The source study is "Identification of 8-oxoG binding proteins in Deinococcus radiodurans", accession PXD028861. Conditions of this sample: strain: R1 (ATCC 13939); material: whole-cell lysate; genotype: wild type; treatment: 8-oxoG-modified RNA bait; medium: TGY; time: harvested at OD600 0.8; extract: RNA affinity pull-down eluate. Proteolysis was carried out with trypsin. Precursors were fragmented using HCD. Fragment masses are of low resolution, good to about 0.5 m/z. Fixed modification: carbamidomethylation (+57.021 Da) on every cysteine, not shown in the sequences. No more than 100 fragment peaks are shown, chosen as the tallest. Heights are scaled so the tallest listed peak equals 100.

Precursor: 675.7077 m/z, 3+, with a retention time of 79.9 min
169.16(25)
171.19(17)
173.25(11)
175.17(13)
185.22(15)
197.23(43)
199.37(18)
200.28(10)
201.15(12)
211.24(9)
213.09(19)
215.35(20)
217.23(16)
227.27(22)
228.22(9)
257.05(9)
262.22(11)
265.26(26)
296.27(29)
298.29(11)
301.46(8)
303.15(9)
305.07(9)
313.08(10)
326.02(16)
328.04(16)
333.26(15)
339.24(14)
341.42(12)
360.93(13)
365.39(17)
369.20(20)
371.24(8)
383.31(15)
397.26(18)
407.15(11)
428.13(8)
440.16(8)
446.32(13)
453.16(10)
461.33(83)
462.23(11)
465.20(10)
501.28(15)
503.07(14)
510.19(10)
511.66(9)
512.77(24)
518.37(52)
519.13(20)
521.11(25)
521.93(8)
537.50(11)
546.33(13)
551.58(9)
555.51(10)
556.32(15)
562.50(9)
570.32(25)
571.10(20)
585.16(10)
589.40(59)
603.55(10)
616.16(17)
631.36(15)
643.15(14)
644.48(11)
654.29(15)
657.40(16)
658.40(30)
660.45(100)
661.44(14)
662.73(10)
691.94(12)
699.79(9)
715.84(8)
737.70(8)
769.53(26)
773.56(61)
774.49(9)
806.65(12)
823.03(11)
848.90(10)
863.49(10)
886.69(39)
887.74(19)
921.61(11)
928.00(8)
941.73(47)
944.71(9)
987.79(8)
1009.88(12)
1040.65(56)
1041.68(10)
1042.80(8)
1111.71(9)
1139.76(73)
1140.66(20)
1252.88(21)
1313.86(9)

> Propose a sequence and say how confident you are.
TEQTRPLDVVILAAGQGTR (prob. 99%)

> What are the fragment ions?
175.17 y1; 333.26 y3; 461.33 y4; 518.37 y5; 589.40 y6; 660.45 y7; 773.56 y8; 886.69 y9; 941.73 b8; 1040.65 b9; 521.11 b9 2+; 1139.76 b10; 570.32 b10 2+; 1252.88 b11; 462.23 y4 isotope; 661.44 y7 isotope; 774.49 y8 isotope; 887.74 y9 isotope; 1041.68 b9 isotope; 1140.66 b10 isotope

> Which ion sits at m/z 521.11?
Peak at m/z 521.11, assigned b9 2+: the first 9 residues (TEQTRPLDV), charge 2+.

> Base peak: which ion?
The signal at m/z 660.45 corresponds to y7, namely the last 7 residues (AAGQGTR), charge 1+.

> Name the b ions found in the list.
b8, b9, b10 and b11.

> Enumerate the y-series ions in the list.
y1, y3, y4, y5, y6, y7, y8 and y9.